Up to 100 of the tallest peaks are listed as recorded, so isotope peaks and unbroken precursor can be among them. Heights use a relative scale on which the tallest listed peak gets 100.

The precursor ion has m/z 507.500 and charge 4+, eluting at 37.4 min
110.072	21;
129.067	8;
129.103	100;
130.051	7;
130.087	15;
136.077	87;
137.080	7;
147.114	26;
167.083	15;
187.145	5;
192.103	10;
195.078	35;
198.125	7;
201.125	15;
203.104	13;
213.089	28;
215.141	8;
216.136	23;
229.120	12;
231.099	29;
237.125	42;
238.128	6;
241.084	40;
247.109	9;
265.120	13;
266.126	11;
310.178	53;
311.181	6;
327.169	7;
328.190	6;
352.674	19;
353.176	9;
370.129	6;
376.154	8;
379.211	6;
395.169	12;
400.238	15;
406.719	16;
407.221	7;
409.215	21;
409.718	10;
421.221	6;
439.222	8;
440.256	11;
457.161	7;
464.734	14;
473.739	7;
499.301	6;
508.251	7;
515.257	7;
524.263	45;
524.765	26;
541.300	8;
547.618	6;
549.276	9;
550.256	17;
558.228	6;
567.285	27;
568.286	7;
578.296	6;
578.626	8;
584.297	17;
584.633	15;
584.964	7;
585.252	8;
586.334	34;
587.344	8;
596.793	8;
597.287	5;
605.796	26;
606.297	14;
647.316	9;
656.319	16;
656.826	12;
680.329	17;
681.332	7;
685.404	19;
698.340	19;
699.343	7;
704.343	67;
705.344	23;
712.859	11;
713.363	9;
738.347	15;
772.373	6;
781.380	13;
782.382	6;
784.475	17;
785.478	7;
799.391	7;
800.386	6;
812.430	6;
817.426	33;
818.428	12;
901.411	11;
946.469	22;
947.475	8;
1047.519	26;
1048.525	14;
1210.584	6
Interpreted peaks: 110.072 [imm. H]; 129.103 [y1-18]; 130.087 [y1-17]; 136.077 [imm. Y]; 137.080 [imm. Y+i]; 147.114 [y1]; 187.145 [int LT-28]; 198.125 [int SK-18]; 215.141 [int LT]; 216.136 [int SK]; 231.099 [a2]; 237.125 [int TY-28]; 238.128 [int TY-28+i]; 241.084 [b2-18]; 247.109 [int TY-18]; 265.120 [int TY]; 266.126 [int HQ]; 310.178 [y2]; 311.181 [y2+i]; 352.674 [y5^2]; 353.176 [y5^2+i]; 370.129 [b3-18]; 379.211 [int IHQ]; 395.169 [int HQE]; 409.215 [y6^2]; 409.718 [y6^2+i]; 439.222 [y3]; 457.161 [b4-18]; 464.734 [y7-18^2]; 473.739 [y7^2]; 515.257 [y8-18^2]; 524.263 [y8^2]; 524.765 [y8^2+i]; 549.276 [y4-18]; 550.256 [y4-17]; 567.285 [y4]; 568.286 [y4+i]; 585.252 [b5-18]; 596.793 [y9-18^2]; 597.287 [y9-17^2]; 605.796 [y9^2]; 606.297 [y9^2+i]; 647.316 [y10-18^2]; 656.319 [y10^2]; 656.826 [y10^2+i]; 698.340 [b6-18]; 699.343 [b6-18+i]; 704.343 [y5]; 705.344 [y5+i]; 712.859 [y11^2]; 713.363 [y11^2+i]; 799.391 [b7-18]; 817.426 [y6]; 818.428 [y6+i]; 946.469 [y7]; 947.475 [y7+i]; 1047.519 [y8]; 1048.525 [y8+i]; 1210.584 [y9]
Proposed peptide: EEESKLTYTEIHQEYK
P(correct): 99%
Alternative assignments: -
Modified residues: none; Formula: C89H135N21O33; Calculated monoisotopic mass: 2025.9531 Da; Explained intensity: 70%; Bonds covered: 11 of 15; Precursor neutral mass: 2025.971 Da; Order not shown by the fragments: E1-K5

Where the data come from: The analysed material came from Homo sapiens. Fragmentation = HCD.